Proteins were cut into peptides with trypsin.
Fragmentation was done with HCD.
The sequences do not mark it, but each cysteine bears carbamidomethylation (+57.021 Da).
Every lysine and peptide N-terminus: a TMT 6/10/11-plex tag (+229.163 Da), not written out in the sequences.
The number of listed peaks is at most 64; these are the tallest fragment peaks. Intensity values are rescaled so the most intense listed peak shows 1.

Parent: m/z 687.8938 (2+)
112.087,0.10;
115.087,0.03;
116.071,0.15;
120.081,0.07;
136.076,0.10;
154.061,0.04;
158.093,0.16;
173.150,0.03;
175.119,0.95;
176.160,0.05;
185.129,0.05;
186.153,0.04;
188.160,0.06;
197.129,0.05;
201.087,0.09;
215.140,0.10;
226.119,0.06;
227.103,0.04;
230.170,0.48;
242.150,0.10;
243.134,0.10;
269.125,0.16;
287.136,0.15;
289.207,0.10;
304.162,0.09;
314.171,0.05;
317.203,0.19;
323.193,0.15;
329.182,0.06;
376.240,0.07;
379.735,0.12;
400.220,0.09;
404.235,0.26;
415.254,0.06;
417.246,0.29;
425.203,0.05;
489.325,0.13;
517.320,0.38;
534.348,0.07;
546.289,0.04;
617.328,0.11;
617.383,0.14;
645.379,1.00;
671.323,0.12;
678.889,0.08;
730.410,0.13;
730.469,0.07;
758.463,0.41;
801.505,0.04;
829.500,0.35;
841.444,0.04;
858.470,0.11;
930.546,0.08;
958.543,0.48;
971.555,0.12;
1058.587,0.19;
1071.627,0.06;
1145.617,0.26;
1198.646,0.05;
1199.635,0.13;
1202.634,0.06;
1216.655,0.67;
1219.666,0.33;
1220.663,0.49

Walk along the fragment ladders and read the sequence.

The uncharged mass of the precursor at m/z 687.8938 (2+) is 1373.773 Da.

y series from the C-terminal end, starting value H2O + H+ (19.018):
y1 175.119: +156.101 = R
y2 304.162: +129.043 = E
y3 417.246: +113.084 = L/I
y4 546.289: +129.043 = E
y5 617.328: +71.039 = A
y6 730.410: +113.082 = L/I
y7 858.470: +128.060 = Q
y8 971.555: +113.085 = L/I
y9 1058.587: +87.032 = S
Step from the final y ion to the whole peptide (MH+): 316.19 = S with the terminal +229.16

From a start of one proton (1.007), the b ions read from the N-terminal end:
b1 317.203: +316.196 = S with the terminal +229.16
b2 404.235: +87.032 = S
b3 517.320: +113.085 = L/I
b4 645.379: +128.059 = Q
b5 758.463: +113.084 = L/I
b6 829.500: +71.037 = A
b7 958.543: +129.043 = E
b8 1071.627: +113.084 = L/I
From the last b ion to the whole peptide (MH+ - H2O): 285.14 = possibly E + R, or V + W (order not shown)

The peptide SSLQLAELER is the match, with a theoretical mass of 1373.772 Da. Telling L from I takes more than these masses.

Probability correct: 99%
Ion assignments:
  112.087 imm. R-17
  158.093 y1-17
  175.119 y1
  185.129 internal LA
  201.087 internal AE
  215.140 internal EL-28
  230.170 tag ion
  242.150 internal LQ
  243.134 internal EL
  287.136 y2-17
  289.207 a1
  304.162 y2
  314.171 internal LAE
  317.203 b1
  329.182 internal SLQ
  376.240 a2
  400.220 y3-17
  404.235 b2
  417.246 y3
  489.325 a3
  517.320 b3
  546.289 y4
  617.328 y5
  617.383 a4
  645.379 b4
  678.889 precursor-18^2+
  730.410 y6
  730.469 a5
  758.463 b5
  801.505 a6
  829.500 b6
  841.444 y7-17
  858.470 y7
  930.546 a7
  958.543 b7
  971.555 y8
  1058.587 y9
  1071.627 b8